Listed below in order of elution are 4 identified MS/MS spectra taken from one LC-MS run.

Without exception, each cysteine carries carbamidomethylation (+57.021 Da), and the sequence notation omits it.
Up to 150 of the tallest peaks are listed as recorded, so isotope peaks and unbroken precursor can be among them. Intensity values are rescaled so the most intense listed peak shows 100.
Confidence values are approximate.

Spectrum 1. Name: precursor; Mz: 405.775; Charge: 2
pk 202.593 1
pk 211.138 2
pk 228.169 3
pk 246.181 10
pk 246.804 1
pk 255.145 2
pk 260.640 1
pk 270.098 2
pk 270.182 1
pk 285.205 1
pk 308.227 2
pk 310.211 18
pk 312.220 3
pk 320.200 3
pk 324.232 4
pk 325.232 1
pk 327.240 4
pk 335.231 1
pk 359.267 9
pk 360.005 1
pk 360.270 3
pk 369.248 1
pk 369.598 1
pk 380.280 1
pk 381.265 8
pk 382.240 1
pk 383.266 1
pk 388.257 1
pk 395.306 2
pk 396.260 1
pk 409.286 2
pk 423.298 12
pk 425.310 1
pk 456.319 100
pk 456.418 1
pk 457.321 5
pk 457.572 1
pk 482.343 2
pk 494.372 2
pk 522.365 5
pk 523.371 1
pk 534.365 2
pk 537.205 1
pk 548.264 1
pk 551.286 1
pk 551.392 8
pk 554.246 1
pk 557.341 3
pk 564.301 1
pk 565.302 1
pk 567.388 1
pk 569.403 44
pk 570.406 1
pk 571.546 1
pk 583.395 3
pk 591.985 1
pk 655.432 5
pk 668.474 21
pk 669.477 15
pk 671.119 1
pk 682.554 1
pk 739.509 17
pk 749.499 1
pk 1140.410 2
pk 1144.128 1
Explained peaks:
mz,ion
246.18,y2 +VK
359.27,y3 +L
456.32,y4 +P
569.40,y5 +L
285.21,y5++
668.47,y6 +V
739.51,y7 +A
228.17,y2-H2O
310.21,VLP internal
423.30,VLPL internal
360.27,y3 isotope
457.32,y4 isotope
570.41,y5 isotope
669.48,y6 isotope
Call: AAVLPLVK
Posterior probability: 0.99
Theoretical neutral mass: 809.5375 Da
Protein's organism: Flavobacterium johnsoniae

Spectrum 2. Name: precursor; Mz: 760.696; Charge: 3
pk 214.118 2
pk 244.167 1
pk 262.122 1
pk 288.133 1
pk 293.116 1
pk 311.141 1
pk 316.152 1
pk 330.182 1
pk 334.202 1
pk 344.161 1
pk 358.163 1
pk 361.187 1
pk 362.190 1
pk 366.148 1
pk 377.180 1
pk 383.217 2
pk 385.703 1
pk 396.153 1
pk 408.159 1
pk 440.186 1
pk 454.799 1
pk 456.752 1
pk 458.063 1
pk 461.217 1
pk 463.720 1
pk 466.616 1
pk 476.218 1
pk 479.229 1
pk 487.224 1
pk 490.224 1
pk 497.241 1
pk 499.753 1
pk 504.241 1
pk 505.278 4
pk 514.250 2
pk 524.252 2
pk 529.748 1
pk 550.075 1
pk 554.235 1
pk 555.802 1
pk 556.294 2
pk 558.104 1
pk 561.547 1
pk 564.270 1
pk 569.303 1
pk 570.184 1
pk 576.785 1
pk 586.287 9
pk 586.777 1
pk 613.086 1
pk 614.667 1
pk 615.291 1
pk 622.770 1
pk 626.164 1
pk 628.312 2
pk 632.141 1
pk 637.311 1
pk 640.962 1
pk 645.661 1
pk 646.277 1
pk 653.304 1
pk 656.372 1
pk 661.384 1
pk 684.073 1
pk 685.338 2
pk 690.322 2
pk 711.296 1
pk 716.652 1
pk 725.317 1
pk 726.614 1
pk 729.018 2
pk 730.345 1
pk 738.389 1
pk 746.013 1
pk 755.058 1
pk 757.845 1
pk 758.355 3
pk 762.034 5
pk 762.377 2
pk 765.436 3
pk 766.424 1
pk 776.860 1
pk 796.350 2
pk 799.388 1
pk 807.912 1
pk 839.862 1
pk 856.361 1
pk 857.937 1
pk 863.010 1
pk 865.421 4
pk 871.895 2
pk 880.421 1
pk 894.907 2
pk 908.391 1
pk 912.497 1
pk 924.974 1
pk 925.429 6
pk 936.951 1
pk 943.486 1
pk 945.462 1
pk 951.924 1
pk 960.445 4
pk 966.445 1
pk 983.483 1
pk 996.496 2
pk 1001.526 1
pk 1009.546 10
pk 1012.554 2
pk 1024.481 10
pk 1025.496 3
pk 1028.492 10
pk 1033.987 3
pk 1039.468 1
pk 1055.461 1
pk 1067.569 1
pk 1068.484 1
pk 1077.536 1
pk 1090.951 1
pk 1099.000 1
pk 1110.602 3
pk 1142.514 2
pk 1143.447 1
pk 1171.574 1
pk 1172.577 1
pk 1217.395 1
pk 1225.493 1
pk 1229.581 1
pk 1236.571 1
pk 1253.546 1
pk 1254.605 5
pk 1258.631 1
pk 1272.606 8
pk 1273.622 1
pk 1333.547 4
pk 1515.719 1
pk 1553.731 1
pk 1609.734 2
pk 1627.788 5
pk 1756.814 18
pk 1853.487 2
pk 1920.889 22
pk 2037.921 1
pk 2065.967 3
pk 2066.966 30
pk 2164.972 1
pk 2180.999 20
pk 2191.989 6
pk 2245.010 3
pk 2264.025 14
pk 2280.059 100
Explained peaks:
mz,ion
244.17,y2 +PK
865.42,y7
1028.49,y8 +Y
757.85,y12++
1627.79,y13 +I
1756.81,y14 +E
960.45,y15++ +Y
2066.97,y16 +F
1033.99,y16++
2181.00,y17 +N
214.12,b2 +VN
361.19,b3 +F
524.25,b4 +Y
653.30,b5 +E
776.86,b12++
1254.61,y10-NH3
1609.73,y13-H2O
951.92,y15-NH3++
344.16,b3-NH3
966.45,b15-H2O++
2280.06,precursor
440.19,FYE internal
Call: VNFYEIENKDYHSFYSPK
Posterior probability: 0.90
Theoretical neutral mass: 2279.0535 Da
Protein's organism: Flavobacterium johnsoniae
Probably mixed in: AAHHHIEEVFTPFPVHGLDK [z=3] - y5 569.30, y8 912.50, b8 925.43, y9 1009.55, y10 1110.60, b10 1171.57

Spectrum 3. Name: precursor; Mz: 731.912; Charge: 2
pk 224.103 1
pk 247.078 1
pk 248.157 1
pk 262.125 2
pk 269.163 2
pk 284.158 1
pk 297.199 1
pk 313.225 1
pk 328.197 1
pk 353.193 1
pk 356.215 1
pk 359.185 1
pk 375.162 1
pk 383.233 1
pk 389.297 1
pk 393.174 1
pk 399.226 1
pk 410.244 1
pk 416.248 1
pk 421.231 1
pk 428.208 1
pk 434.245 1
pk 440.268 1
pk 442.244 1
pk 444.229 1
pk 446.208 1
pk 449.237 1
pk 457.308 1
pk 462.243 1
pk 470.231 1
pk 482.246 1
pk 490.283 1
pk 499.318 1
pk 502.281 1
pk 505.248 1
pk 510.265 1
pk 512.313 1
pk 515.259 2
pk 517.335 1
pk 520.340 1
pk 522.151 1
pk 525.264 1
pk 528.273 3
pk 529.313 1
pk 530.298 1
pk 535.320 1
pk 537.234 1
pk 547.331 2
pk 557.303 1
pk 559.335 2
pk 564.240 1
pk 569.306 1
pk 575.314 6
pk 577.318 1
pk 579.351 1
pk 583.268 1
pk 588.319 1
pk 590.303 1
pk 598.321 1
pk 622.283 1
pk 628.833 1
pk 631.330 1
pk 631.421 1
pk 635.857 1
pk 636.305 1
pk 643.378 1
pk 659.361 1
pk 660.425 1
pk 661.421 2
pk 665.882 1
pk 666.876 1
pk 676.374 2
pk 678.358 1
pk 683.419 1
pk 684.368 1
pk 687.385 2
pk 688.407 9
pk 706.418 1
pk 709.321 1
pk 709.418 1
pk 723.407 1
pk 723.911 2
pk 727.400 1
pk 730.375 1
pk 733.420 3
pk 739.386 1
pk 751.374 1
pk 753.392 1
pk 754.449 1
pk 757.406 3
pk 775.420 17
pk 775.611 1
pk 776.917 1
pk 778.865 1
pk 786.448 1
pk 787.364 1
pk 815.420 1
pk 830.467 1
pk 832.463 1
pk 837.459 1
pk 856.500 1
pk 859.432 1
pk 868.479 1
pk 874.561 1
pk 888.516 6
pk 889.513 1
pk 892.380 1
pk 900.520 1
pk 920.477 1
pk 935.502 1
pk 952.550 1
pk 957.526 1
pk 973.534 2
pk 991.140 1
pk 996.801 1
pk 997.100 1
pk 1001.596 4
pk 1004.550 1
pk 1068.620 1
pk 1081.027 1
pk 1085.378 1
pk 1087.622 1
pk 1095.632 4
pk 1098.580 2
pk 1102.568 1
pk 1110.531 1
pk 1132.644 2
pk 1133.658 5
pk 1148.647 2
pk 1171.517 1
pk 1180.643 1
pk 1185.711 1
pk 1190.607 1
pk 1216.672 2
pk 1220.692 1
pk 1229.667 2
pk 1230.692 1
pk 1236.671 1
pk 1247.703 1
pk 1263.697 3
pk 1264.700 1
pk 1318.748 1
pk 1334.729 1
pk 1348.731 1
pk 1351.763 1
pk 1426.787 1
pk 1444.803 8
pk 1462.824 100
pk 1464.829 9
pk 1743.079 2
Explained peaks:
mz,ion
248.16,y2 +TK
490.28,y4 +LE
577.32,y5 +S
678.36,y6 +T
775.42,y7 +P
888.52,y8 +L
1001.60,y9 +L
1148.65,y10 +F
1263.70,y11 +D
1334.73,y12 +A
462.24,b4
575.31,b5 +L
688.41,b6 +L
973.53,b9 +PTS
757.41,y7-H2O
659.36,y12-NH3++
444.23,b4-H2O
557.30,b5-H2O
868.48,b8-H2O
1068.62,b10-H2O
723.41,precursor-NH3++
1462.82,precursor
399.23,LPTS internal
889.51,y8 isotope
1264.70,y11 isotope
Call: KADFLLPTSLETK
Posterior probability: 0.99
Theoretical neutral mass: 1461.8079 Da
Protein's organism: Flavobacterium johnsoniae

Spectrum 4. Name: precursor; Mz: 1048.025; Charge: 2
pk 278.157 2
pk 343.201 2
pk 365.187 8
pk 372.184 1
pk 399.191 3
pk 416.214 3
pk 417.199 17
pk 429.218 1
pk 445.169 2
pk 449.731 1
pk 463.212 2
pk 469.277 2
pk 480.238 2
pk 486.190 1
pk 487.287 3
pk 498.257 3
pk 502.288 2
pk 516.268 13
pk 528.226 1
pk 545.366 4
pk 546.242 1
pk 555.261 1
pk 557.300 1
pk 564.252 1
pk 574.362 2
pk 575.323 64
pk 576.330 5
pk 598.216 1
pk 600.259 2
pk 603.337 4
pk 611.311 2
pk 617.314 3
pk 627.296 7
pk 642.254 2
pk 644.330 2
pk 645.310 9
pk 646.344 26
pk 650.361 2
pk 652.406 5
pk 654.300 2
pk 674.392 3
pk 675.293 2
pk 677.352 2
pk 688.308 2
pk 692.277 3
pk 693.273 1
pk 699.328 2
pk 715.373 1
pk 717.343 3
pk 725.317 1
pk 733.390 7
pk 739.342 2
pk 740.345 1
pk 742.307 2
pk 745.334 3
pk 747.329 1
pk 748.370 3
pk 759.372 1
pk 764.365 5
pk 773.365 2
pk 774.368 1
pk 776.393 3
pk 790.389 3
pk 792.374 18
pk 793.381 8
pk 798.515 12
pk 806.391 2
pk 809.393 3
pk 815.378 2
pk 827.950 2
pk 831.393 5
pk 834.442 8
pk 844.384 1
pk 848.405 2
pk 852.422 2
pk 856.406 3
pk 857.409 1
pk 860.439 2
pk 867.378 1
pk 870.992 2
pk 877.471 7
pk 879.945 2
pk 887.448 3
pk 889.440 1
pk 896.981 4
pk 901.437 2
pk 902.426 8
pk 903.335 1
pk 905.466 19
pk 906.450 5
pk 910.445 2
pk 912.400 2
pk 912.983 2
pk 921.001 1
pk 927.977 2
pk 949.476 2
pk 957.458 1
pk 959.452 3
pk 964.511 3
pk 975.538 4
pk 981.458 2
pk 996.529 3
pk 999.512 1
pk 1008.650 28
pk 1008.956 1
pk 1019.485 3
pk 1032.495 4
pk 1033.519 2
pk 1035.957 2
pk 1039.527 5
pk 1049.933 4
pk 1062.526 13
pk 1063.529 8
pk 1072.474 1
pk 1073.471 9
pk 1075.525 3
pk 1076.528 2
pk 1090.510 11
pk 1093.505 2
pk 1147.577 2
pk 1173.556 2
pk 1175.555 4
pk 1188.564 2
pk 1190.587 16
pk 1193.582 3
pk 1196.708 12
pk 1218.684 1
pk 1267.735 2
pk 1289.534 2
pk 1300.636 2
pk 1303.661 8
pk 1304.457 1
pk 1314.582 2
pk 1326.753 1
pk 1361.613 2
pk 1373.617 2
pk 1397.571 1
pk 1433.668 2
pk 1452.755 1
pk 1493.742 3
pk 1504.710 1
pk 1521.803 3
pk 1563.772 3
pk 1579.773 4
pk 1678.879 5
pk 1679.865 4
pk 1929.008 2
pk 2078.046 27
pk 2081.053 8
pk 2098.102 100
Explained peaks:
mz,ion
278.16,y2 +MK
365.19,y3 +S
575.32,y5 +PL
733.39,y7 +SA
834.44,y8 +T
1062.53,y10 +NN
1190.59,y11 +Q
1303.66,y12 +L
1579.77,y14 +EF
790.39,y14++
1678.88,y15 +V
417.20,b4
516.27,b5 +V
645.31,b6 +E
792.37,b7 +F
905.47,b8 +L
1033.52,b9 +Q
1147.58,b10 +N
715.37,y7-H2O
1173.56,y11-NH3
399.19,b4-H2O
498.26,b5-H2O
627.30,b6-H2O
887.45,b8-H2O
617.31,a6
877.47,a8
1039.53,precursor-NH3++
429.22,PLSM internal
576.33,y5 isotope
793.38,b7 isotope
1063.53,y10 isotope
Call: SSELVEFLQNNTSAPLSMK
Posterior probability: 0.99
Theoretical neutral mass: 2094.0303 Da
Protein's organism: Flavobacterium johnsoniae

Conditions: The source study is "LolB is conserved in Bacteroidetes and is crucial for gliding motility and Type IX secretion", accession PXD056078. Organism: Flavobacterium johnsoniae. The digest was prepared with trypsin. What were the spectra measured on? timsTOF Pro.